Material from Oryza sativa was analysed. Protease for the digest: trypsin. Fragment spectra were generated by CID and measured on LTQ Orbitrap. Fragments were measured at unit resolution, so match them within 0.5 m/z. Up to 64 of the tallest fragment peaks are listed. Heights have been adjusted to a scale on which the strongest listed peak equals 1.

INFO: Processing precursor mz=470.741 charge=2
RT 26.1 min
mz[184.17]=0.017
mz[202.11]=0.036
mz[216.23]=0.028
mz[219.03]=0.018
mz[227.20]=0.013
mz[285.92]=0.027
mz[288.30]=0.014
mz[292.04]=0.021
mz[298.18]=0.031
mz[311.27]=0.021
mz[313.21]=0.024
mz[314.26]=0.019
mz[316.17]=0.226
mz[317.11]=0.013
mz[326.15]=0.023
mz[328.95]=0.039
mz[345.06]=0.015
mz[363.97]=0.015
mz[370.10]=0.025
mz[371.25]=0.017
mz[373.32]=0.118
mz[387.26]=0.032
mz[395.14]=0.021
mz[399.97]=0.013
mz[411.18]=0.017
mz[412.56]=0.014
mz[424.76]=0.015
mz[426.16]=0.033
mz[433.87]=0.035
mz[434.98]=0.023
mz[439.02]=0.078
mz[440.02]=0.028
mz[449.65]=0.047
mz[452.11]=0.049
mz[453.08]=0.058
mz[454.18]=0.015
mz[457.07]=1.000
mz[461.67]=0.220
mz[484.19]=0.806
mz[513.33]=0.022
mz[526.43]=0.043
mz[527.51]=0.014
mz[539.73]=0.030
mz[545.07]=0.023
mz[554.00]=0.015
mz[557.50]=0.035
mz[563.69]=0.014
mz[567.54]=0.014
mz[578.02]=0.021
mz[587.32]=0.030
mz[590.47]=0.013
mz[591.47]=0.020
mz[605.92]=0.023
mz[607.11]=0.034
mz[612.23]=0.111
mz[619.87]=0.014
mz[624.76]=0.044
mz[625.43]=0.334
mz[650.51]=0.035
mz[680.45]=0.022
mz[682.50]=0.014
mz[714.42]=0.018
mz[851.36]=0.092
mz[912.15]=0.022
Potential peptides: {"AGLSQPAPEA": "very strong, 99%"}
Mods: none
Elemental formula: C40H65N11O15
Matched intensity: 66%
Precursor neutral mass: 939.467 Da
Residues the ladder does not order: A1-S4, P8-E9
Explained peaks: 316.17 y3, 387.26 y4, 484.19 y5, 612.23 y6, 457.07 b5, 625.43 b7, 851.36 b9, 298.18 y3-H2O, 461.67 precursor-H2O 2+